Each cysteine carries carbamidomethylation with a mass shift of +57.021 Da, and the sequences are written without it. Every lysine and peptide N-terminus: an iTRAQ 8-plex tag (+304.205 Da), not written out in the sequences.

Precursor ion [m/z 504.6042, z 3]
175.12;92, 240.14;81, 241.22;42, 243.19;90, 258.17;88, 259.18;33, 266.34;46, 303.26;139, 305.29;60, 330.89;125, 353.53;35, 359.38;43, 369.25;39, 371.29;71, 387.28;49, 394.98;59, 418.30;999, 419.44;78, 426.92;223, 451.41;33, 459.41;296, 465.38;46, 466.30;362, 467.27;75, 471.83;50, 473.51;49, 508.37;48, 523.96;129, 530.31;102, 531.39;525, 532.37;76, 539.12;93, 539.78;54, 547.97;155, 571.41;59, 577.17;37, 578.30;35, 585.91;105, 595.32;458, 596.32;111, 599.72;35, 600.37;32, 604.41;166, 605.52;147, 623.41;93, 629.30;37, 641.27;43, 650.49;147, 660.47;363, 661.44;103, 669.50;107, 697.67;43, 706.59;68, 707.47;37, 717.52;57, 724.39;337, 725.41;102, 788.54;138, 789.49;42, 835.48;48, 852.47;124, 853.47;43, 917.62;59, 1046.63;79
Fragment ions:
| m/z | ion |
|---|---|
| 175.12 | y1 +R |
| 303.26 | y2 +Q |
| 466.30 | y3 +Y |
| 595.32 | y4 +E |
| 724.39 | y5 +E |
| 852.47 | y6 +Q |
| 426.92 | y6^2 |
| 547.97 | y8^2 +LE |
| 418.30 | b1 +I |
| 531.39 | b2 +L |
| 660.47 | b3 +E |
| 330.89 | b3^2 |
| 788.54 | b4 +Q |
| 394.98 | b4^2 |
| 917.62 | b5 +E |
| 459.41 | b5^2 |
| 1046.63 | b6 +E |
| 523.96 | b6^2 |
| 669.50 | b8^2 +YQ |
| 419.44 | b1 13C |
| 467.27 | y3 13C |
| 532.37 | b2 13C |
| 596.32 | y4 13C |
| 661.44 | b3 13C |
| 725.41 | y5 13C |
| 789.49 | b4 13C |
| 853.47 | y6 13C |
Putative peptide: ILEQEEYQR
Est. probability: 99%
Mods: only the fixed ones
Formula: C59[13C]7H106N17[15N]O22
Monoisotopic mass: 1510.7934 Da
Intensity explained: 70%
Cleavages seen: 8 of 8
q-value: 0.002
Observed mass: 1510.791 Da
Termini: one end was not made by the enzyme
Stretches of unproven order: none

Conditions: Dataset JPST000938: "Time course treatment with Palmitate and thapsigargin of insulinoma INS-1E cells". The specimen is from Rattus rattus. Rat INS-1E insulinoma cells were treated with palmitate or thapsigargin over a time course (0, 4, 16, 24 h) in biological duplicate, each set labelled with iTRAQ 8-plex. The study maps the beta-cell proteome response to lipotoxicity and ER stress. Sample conditions: material: INS-1E insulinoma cells; strain: INS-1E. Digestion protease: trypsin. Instrument and fragmentation method: LTQ Orbitrap Velos, CID. Fragments were measured at unit resolution, so match them within 0.5 m/z.